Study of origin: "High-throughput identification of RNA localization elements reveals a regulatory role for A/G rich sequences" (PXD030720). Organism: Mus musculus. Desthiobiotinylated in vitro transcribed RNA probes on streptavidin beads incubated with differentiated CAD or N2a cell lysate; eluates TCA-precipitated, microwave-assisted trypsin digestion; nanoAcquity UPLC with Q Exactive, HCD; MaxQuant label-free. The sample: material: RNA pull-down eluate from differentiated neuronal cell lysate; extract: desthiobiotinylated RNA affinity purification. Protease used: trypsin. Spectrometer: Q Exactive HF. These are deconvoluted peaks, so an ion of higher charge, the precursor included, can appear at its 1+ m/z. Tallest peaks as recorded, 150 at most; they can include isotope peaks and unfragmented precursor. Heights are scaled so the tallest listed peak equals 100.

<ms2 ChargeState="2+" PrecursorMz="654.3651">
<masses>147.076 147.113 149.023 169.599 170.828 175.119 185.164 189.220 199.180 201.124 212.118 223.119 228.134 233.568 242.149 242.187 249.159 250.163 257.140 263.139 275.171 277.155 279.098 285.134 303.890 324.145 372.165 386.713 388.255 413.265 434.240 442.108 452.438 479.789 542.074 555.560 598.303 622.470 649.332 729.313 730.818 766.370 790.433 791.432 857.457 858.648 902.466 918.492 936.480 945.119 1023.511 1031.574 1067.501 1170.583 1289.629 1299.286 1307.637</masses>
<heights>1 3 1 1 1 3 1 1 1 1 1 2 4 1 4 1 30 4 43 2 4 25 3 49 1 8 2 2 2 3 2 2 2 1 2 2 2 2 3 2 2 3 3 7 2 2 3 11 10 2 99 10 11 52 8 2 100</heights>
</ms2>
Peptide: YLIQDSSILQK
Confidence: high
Next best: none
Mods: none; Molecular formula: C59H98N14O19; Mass error: +1.8 ppm; Share of listed intensity explained: 17%; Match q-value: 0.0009; Species: Mus musculus; Observed mass: 1306.716 Da; Order not shown by the fragments: Y1-L2, D5-I8
Peak identities: y1 147.113, a2 249.159, a2+i 250.163, y2 275.171, b2 277.155, y7-H2O^2 386.713, y3 388.255, y7 790.433, b8-H2O 902.466, y8 918.492, y9 1031.574